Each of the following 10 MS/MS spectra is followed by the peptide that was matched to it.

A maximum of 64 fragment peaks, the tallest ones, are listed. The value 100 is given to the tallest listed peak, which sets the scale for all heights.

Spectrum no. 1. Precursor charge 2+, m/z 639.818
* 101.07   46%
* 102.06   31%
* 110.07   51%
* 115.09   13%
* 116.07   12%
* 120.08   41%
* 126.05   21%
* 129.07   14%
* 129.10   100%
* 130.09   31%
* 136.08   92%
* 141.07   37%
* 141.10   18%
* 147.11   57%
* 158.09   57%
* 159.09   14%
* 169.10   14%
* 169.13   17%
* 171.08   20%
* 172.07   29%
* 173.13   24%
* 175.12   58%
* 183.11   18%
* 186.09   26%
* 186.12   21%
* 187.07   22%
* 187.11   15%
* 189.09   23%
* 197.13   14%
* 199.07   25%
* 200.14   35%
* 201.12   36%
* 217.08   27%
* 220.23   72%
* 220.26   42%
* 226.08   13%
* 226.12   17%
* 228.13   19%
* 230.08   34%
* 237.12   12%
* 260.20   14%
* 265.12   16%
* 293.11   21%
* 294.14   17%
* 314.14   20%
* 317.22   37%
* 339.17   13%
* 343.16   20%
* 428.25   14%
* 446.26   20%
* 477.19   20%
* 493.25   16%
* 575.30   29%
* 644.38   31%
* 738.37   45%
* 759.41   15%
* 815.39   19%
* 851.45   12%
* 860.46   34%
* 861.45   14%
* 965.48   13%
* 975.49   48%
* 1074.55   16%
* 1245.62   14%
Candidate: NAQNIYEEGLK
Confidence: 99%
Lower-ranked matches: n/a
Molecular formula: C55H87N15O20; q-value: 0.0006; Protein match: Pre-mRNA-processing factor 6, putative (PF3D7_1110200, Q8IIR0); Order not fixed by the main ion series: N1-A2
Identified fragments:
mz,ion
147.11,y1+
260.20,y2+
317.22,y3+
446.26,y4+
575.30,y5+
738.37,y6+
851.45,y7+
965.48,y8+
186.09,b2+
314.14,b3+
129.10,y1-H2O+
130.09,y1-NH3+
428.25,y4-H2O+
158.09,a2+
101.07,imm Q
102.06,imm E
136.08,imm Y

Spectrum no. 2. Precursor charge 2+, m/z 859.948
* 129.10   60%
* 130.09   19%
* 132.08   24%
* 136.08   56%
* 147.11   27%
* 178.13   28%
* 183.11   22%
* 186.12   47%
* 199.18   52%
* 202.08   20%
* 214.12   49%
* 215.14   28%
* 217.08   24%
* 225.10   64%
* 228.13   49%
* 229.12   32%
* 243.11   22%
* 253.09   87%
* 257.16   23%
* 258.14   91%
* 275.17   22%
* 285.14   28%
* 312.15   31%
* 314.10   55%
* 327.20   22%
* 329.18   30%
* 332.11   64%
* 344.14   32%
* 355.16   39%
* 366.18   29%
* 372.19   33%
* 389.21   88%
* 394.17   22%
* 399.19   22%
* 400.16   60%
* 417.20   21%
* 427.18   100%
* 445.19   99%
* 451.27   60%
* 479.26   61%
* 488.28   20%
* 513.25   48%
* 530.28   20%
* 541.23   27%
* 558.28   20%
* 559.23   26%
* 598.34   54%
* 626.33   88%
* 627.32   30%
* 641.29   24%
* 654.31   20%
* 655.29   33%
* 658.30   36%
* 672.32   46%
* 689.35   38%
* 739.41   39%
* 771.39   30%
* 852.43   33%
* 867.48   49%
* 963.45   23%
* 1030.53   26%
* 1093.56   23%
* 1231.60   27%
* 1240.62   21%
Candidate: IIDHFLQYSNVNQK
Confidence: 99%
Lower-ranked matches: n/a
Molecular formula: C78H119N21O23; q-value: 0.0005; Protein match: 26S proteasome regulatory subunit RPN1, putative (PF3D7_0205900, O96153); Order not fixed by the main ion series: I1-H4, S9-N10
Identified fragments:
mz,ion
147.11,y1+
275.17,y2+
389.21,y3+
488.28,y4+
689.35,y6+
852.43,y7+
1093.56,y9+
1240.62,y10+
479.26,b4+
626.33,b5+
739.41,b6+
867.48,b7+
1030.53,b8+
1231.60,b10+
129.10,y1-H2O+
130.09,y1-NH3+
257.16,y2-H2O+
258.14,y2-NH3+
372.19,y3-NH3+
672.32,y6-NH3+
963.45,y8-NH3+
199.18,a2+
451.27,a4+
598.34,a5+
366.18,internal IDH
400.16,internal DHF
513.25,internal IDHF
136.08,imm Y

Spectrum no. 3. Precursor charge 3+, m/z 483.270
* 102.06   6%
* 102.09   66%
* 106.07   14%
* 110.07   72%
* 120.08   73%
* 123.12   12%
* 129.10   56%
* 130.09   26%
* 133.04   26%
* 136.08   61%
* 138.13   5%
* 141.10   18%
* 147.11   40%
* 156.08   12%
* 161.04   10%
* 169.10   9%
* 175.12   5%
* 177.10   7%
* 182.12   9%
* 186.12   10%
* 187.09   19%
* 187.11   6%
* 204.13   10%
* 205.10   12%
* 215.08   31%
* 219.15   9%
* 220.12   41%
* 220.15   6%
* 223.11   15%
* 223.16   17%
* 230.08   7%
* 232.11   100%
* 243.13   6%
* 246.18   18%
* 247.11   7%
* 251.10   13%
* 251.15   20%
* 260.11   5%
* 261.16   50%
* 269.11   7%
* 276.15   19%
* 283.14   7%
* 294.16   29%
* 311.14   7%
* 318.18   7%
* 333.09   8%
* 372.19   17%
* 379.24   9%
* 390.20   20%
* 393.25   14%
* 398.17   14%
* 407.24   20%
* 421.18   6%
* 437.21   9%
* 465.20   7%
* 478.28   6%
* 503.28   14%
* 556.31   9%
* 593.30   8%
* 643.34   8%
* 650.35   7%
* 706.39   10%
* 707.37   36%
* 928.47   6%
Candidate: IGVHIADVSYFVK
Confidence: 99%
Lower-ranked matches: n/a
Molecular formula: C69H106N16O18; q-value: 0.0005; Protein match: Exosome complex exonuclease RRP44 (PF3D7_1359300, Q8IDB6); Order not fixed by the main ion series: I1-H4, A6-D7
Identified fragments:
mz,ion
147.11,y1+
246.18,y2+
393.25,y3+
556.31,y4+
643.34,y5+
928.47,y8+
407.24,b4+
706.39,b7+
129.10,y1-H2O+
130.09,y1-NH3+
379.24,a4+
294.16,internal GVH
398.17,internal SYF
437.21,internal HIAD
465.20,internal DVSY
110.07,imm H
120.08,imm F
136.08,imm Y

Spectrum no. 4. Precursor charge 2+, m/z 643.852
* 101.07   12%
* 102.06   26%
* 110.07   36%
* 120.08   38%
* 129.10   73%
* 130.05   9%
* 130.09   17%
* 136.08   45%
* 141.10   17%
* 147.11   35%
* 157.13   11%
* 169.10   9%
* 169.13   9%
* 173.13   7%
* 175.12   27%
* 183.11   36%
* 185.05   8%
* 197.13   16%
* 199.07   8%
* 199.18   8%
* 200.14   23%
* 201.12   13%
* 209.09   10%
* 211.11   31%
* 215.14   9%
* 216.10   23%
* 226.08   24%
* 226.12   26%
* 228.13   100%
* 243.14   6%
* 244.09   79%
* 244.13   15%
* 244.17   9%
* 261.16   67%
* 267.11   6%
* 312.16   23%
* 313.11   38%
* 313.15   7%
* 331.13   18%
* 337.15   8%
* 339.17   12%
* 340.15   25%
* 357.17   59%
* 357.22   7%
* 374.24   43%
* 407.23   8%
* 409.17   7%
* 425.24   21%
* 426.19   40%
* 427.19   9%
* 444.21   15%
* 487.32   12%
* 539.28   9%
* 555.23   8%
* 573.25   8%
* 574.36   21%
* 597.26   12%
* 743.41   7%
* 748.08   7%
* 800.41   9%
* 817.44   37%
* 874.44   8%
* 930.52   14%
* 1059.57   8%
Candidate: INEINESIINK
Confidence: 99%
Lower-ranked matches: n/a
Molecular formula: C55H95N15O20; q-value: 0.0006; Protein match: Cation transporting ATPase, putative (PF3D7_0727800, Q8IBH9); Order not fixed by the main ion series: I1-N2, N5-E6
Identified fragments:
mz,ion
147.11,y1+
261.16,y2+
374.24,y3+
487.32,y4+
574.36,y5+
817.44,y7+
930.52,y8+
1059.57,y9+
228.13,b2+
357.17,b3+
129.10,y1-H2O+
130.09,y1-NH3+
243.14,y2-H2O+
244.13,y2-NH3+
357.22,y3-NH3+
800.41,y7-NH3+
211.11,b2-NH3+
339.17,b3-H2O+
340.15,b3-NH3+
200.14,a2+
313.11,internal NES-H2O
331.13,internal NES
444.21,internal INES
102.06,imm E

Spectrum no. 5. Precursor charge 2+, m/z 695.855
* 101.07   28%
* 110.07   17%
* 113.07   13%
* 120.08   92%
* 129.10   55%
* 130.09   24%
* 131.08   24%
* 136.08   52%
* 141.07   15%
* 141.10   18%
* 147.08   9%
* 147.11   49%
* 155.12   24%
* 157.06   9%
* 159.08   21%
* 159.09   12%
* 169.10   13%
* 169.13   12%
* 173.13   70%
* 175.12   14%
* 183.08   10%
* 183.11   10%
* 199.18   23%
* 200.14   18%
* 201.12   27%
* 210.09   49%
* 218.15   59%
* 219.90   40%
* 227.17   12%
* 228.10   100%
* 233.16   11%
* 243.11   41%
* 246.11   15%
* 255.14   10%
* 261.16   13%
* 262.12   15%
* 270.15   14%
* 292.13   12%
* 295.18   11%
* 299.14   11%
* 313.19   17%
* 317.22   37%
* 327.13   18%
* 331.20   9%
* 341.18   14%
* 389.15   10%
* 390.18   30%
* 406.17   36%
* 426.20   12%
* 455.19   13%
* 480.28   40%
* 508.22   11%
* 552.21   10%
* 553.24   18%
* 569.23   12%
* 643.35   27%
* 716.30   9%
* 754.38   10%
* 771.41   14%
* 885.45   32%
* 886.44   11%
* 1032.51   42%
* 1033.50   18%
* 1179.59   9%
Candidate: ASSIFNQYYVAK
Confidence: 99%
Lower-ranked matches: n/a
Molecular formula: C65H95N15O19; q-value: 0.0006; Protein match: Rhoptry neck protein 3 (PF3D7_1252100, Q8I4R5); Order not fixed by the main ion series: A1-S2
Identified fragments:
mz,ion
147.11,y1+
218.15,y2+
317.22,y3+
480.28,y4+
643.35,y5+
771.41,y6+
885.45,y7+
1032.51,y8+
159.08,b2+
246.11,b3+
129.10,y1-H2O+
130.09,y1-NH3+
200.14,y2-H2O+
201.12,y2-NH3+
754.38,y6-NH3+
141.07,b2-H2O+
228.10,b3-H2O+
341.18,b4-H2O+
131.08,a2+
243.11,internal NQ
262.12,internal FN
292.13,internal QY
299.14,internal YY-CO
327.13,internal YY
390.18,internal FNQ
406.17,internal NQY
426.20,internal YYV
455.19,internal QYY
553.24,internal FNQY
569.23,internal NQYY
101.07,imm Q
120.08,imm F
136.08,imm Y

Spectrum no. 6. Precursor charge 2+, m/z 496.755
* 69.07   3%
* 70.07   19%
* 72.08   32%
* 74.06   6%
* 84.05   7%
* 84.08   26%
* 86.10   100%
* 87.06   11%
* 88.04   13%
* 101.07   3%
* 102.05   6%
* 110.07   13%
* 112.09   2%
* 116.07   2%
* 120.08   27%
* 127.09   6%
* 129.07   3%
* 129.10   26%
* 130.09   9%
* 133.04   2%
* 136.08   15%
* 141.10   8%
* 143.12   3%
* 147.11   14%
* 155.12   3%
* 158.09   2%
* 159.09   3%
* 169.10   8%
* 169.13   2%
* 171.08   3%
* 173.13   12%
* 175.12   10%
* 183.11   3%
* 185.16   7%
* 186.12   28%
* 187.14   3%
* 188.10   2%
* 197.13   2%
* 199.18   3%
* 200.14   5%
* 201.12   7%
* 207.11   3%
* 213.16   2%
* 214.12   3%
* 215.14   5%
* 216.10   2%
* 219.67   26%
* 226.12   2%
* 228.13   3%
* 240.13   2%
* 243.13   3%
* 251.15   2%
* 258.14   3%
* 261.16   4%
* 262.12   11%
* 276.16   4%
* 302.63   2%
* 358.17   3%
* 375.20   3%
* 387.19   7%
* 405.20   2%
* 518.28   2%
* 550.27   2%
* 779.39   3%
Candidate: NVFNIEEK
Confidence: 99%
Lower-ranked matches: n/a
Molecular formula: C44H69N11O15; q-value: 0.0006; Order not fixed by the main ion series: N1-V2, F3-N4
Identified fragments:
mz,ion
147.11,y1+
276.16,y2+
405.20,y3+
518.28,y4+
779.39,y6+
214.12,b2+
129.10,y1-H2O+
130.09,y1-NH3+
258.14,y2-H2O+
387.19,y3-H2O+
87.06,a1+
186.12,a2+
200.14,internal NI-CO
215.14,internal IE-CO
228.13,internal NI
243.13,internal IE
262.12,internal FN
375.20,internal FNI
72.08,imm V
84.05,imm E-H2O
84.08,imm K-NH3
86.10,imm L/I
102.05,imm E
120.08,imm F

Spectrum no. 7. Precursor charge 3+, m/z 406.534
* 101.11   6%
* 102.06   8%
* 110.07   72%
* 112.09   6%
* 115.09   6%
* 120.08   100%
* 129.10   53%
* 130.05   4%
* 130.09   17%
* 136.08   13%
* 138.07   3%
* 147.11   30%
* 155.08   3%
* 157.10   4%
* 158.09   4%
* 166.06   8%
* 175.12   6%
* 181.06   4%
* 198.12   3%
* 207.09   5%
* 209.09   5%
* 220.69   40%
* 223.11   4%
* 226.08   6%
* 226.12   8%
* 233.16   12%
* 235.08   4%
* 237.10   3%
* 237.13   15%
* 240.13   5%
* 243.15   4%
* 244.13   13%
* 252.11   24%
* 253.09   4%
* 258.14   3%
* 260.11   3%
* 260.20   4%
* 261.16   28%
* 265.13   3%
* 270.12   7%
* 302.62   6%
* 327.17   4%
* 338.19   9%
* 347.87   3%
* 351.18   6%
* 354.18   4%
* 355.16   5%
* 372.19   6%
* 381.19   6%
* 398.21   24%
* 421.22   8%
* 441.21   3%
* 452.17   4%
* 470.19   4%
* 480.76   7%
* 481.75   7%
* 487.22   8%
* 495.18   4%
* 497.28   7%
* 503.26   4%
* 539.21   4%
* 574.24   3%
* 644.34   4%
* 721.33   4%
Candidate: KENDSFVHNK
Confidence: 99%
Lower-ranked matches: n/a
Molecular formula: C52H80N16O18; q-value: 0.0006; Protein match: Coatomer subunit beta' (PF3D7_0905900, Q8I390); Order not fixed by the main ion series: K1-E2
Identified fragments:
mz,ion
147.11,y1+
261.16,y2+
398.21,y3+
497.28,y4+
644.34,y5+
258.14,b2+
372.19,b3+
487.22,b4+
574.24,b5+
721.33,b6+
129.10,y1-H2O+
130.09,y1-NH3+
243.15,y2-H2O+
244.13,y2-NH3+
381.19,y3-NH3+
240.13,b2-H2O+
354.18,b3-H2O+
355.16,b3-NH3+
470.19,b4-NH3+
101.11,a1+
237.13,internal VH
252.11,internal HN
351.18,internal VHN
102.06,imm E
110.07,imm H
120.08,imm F

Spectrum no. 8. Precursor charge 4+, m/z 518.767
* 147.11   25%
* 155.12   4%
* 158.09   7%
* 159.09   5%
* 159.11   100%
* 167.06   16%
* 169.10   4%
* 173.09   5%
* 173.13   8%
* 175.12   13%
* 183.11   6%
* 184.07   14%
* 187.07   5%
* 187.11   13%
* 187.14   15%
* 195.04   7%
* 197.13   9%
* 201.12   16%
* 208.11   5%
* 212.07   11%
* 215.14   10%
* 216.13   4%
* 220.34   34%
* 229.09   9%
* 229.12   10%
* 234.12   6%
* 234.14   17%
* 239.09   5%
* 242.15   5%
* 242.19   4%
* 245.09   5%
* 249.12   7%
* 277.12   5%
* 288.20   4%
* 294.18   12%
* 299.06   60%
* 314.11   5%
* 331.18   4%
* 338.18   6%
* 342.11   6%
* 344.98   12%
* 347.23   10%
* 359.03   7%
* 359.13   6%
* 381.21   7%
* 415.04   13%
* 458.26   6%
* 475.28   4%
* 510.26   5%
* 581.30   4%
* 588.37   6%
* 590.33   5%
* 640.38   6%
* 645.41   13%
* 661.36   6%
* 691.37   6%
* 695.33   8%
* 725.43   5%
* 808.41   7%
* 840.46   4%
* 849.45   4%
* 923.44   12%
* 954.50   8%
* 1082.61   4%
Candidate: SVNNFEGELKNDHLQISK
Confidence: 99%
Lower-ranked matches: n/a
Molecular formula: C89H142N26O31; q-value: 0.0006; Protein match: Tetratricopeptide repeat protein, putative (PF3D7_1241900, Q8I510); Order not fixed by the main ion series: S1-V2, N3-E6, G7-L9
Identified fragments:
mz,ion
147.11,y1+
234.14,y2+
347.23,y3+
475.28,y4+
588.37,y5+
725.43,y6+
840.46,y7+
954.50,y8+
1082.61,y9+
691.37,y12++
187.11,b2+
216.13,y2-H2O+
458.26,y4-NH3+
169.10,b2-H2O+
159.11,a2+

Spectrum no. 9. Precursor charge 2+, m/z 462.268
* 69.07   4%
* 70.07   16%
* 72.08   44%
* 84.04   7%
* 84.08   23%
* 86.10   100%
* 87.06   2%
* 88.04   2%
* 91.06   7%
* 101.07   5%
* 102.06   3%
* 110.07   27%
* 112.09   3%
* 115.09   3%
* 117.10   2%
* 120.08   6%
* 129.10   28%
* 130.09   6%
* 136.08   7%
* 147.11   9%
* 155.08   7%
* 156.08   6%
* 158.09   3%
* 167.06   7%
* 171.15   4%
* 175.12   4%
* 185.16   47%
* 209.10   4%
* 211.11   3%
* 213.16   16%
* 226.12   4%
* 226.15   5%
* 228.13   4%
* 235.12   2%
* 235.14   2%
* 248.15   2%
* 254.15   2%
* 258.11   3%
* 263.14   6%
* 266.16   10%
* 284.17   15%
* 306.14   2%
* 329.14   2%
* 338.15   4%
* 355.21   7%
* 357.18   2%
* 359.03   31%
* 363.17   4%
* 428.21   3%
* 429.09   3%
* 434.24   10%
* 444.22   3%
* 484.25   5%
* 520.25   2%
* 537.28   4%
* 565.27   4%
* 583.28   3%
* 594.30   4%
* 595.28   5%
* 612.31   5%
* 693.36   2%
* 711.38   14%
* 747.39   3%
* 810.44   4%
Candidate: IVVQEAHK
Confidence: 99%
Lower-ranked matches: n/a
Molecular formula: C41H70N12O12; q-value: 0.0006; Protein match: Rhoptry neck protein 3 (PF3D7_1252100, Q8I4R5); Order not fixed by the main ion series: none
Identified fragments:
mz,ion
147.11,y1+
284.17,y2+
355.21,y3+
484.25,y4+
612.31,y5+
711.38,y6+
810.44,y7+
213.16,b2+
129.10,y1-H2O+
130.09,y1-NH3+
266.16,y2-H2O+
594.30,y5-H2O+
595.28,y5-NH3+
693.36,y6-H2O+
185.16,a2+
209.10,internal AH
228.13,internal VQ
258.11,internal QE
329.14,internal QEA
338.15,internal EAH
357.18,internal VQE
428.21,internal VQEA
72.08,imm V
84.04,imm E-H2O
84.08,imm K-NH3
86.10,imm L/I
101.07,imm Q
102.06,imm E
110.07,imm H

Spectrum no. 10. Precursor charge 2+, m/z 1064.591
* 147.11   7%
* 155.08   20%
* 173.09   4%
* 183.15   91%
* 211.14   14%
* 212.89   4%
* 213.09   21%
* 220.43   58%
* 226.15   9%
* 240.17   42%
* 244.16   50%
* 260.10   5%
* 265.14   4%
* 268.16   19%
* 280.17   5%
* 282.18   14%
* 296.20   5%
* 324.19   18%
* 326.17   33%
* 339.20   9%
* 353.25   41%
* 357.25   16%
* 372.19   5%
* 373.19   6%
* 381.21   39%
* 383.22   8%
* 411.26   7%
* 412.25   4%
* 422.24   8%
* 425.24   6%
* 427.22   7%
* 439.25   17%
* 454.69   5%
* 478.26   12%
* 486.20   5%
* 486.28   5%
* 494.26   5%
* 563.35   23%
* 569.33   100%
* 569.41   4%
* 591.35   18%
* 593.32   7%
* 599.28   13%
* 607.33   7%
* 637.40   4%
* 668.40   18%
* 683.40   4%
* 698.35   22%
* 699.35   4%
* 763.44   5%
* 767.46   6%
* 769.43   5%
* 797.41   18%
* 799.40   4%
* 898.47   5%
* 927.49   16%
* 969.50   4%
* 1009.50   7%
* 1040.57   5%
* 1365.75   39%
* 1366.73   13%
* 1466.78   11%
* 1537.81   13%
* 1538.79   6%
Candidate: (pyro)-QVIGPIATPDLIC(cam)VVPDLPK
Confidence: 99%
Lower-ranked matches: n/a
Molecular formula: C98H162N22O28S; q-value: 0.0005; Protein match: acetate--CoA ligase (PF3D7_0627800, C6KTB4); Order not fixed by the main ion series: Q1-I3, P9-L11, P16-D17
Identified fragments:
mz,ion
147.11,y1+
244.16,y2+
357.25,y3+
569.33,y5+
668.40,y6+
767.46,y7+
927.49,y8+
1040.57,y9+
1365.75,y12+
1466.78,y13+
1537.81,y14+
769.43,y14++
324.19,b3+
381.21,b4+
478.26,b5+
591.35,b6+
763.44,b8+
226.15,y2-H2O+
296.20,a3+
563.35,a6+
268.16,internal IGP
282.18,internal PIA
326.17,internal PDL
373.19,internal IC(cam)V
383.22,internal PIAT
425.24,internal VPDL
427.22,internal TPDL
439.25,internal PDLI
599.28,internal PDLIC(cam)
698.35,internal PDLIC(cam)V

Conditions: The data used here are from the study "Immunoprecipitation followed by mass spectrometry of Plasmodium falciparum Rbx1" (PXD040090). The biological source of the sample is Plasmodium falciparum 3D7. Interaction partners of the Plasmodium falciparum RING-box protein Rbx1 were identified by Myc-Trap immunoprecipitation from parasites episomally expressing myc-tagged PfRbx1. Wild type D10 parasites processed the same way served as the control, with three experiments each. Sample details: genotype: episomal PfRbx1-myc expression; treatment: Myc-Trap immunoprecipitation; extract: anti-Myc immunoprecipitate eluate. Proteins were cut into peptides with trypsin. The measurements used Q Exactive HF as the mass spectrometer and HCD for fragmentation.